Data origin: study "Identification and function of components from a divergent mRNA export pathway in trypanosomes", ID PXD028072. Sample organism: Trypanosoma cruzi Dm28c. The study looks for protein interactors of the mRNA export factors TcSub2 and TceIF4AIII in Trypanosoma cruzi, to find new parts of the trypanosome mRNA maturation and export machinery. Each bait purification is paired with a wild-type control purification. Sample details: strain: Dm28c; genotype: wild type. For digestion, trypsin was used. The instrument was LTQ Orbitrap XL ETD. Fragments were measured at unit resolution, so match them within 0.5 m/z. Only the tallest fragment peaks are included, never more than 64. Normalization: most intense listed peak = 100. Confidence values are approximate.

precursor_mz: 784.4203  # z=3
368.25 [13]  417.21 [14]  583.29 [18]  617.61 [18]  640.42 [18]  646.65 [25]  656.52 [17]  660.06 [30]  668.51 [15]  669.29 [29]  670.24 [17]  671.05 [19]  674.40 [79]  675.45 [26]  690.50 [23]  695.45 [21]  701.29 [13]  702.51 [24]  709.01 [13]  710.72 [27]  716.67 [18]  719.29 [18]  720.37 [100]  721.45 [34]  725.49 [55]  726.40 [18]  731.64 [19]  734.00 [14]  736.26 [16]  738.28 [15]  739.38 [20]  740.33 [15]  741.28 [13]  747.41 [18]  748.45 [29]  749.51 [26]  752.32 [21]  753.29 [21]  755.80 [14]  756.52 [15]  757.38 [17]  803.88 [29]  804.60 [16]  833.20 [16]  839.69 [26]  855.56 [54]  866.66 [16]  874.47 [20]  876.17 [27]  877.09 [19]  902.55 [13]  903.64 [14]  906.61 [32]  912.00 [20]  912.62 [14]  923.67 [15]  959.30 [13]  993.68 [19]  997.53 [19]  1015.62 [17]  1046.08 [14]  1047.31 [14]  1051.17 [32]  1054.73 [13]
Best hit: ASVTELSTLLGNTNYLGSIIER
Posterior probability: 90%
Next best: n/a
PTMs: none
Chemical formula: C102H171N27O36
Precursor error: +0.5 ppm
Share of listed intensity explained: 22%
Cleavages seen: 7 of 21
Measured neutral mass: 2350.239 Da
Order not shown by the fragments: A1-L6, S7-L9, N12-N14, Y15-L16, G17-I19, I20-R22
Annotated peaks: 674.40 is y6, 725.49 is y13++, 876.17 is y16++, 675.45 is y6 M+1, 839.69 is b16++, 997.53 is b10-H2O or y18++, 583.29 is b6-H2O or y10++, 640.42 is y11++, 1015.62 is b10, 417.21 is y3, 701.29 is b14++, 902.55 is b9